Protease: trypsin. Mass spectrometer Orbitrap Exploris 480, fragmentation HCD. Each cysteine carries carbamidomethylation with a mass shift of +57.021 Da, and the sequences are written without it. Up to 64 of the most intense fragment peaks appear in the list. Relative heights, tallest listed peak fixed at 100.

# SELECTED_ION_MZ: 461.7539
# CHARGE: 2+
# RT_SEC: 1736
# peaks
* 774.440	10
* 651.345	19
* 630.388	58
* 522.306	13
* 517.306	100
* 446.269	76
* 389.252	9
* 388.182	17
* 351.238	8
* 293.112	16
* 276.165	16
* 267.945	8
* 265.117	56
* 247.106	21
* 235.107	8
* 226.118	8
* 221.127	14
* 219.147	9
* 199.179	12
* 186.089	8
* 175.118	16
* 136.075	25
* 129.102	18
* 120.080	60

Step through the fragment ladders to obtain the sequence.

The precursor at m/z 461.7539, charge 2+, has a neutral mass of 921.493 Da.

The y series is read from the C-terminus and starts from water plus a proton (19.018):
y1 175.118: +156.100 = R
y2 276.165: +101.047 = T
y3 389.252: +113.087 = L/I
y4 446.269: +57.017 = G
y5 517.306: +71.037 = A
y6 630.388: +113.082 = L/I
Last y -> MH+ (whole peptide): 292.11 = a gap that may be E + Y (this step gives no order)

These singly charged ions give only part of the sequence: [292.11 Da]LAGLTR. I and L are not distinguished.

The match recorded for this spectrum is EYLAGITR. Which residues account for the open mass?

EY accounts for the 292.11 gap (calc. 292.106).
The peptide's calculated mass is 921.492 Da.

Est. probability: 0.99
Ions assigned: {"Y immonium": 136.075, "y1": 175.118, "a2": 265.117, "y2": 276.165, "b2": 293.112, "b3-H2O": 388.182, "y3": 389.252, "y4": 446.269, "y5": 517.306, "y6": 630.388}